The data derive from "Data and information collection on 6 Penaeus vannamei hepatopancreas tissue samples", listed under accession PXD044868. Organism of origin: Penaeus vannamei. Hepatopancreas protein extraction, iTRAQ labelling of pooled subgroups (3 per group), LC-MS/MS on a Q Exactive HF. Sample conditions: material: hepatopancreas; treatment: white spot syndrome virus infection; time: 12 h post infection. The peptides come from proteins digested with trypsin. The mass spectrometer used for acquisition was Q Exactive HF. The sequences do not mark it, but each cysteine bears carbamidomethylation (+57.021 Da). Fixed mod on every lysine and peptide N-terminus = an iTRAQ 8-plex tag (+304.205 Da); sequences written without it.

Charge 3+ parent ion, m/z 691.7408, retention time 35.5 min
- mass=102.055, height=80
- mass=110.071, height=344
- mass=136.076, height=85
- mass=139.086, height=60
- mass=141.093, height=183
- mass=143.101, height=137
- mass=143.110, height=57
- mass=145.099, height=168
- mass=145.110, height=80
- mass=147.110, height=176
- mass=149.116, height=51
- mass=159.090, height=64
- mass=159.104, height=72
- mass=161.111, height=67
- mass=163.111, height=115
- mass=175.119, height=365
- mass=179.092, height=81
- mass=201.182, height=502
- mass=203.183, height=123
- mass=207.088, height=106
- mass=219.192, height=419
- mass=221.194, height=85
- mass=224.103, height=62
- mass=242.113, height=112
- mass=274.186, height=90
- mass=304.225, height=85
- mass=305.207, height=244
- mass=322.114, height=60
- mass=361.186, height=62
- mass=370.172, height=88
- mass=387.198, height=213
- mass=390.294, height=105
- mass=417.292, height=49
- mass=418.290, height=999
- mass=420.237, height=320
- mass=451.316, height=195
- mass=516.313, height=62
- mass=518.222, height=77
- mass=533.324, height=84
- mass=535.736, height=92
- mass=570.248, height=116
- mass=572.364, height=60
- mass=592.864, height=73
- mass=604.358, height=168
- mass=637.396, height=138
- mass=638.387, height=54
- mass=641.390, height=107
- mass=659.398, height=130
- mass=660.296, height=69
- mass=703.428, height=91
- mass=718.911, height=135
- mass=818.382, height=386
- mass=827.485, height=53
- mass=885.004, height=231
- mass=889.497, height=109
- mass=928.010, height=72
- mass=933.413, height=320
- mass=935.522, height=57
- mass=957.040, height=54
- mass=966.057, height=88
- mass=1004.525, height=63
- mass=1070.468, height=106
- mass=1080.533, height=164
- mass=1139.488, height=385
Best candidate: DLAVADKDWK, 90%
Mods: only the fixed ones | Share of listed intensity explained: 15% | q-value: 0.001 | Protein match: UDP-glucose 4-epimerase (C7M84_025532, A0A423TXY9) | Organism: Penaeus vannamei | Residues whose order the peaks leave open: A5-D6, K7-D8
Explained peaks: {"Imm-W": 159.090, "b1": 420.237, "y1": 451.316, "b2": 533.324, "y4^2": 592.864, "b3": 604.358, "y2": 637.396, "b4": 703.428, "b8^2": 718.911, "y9^2": 827.485, "b6": 889.497}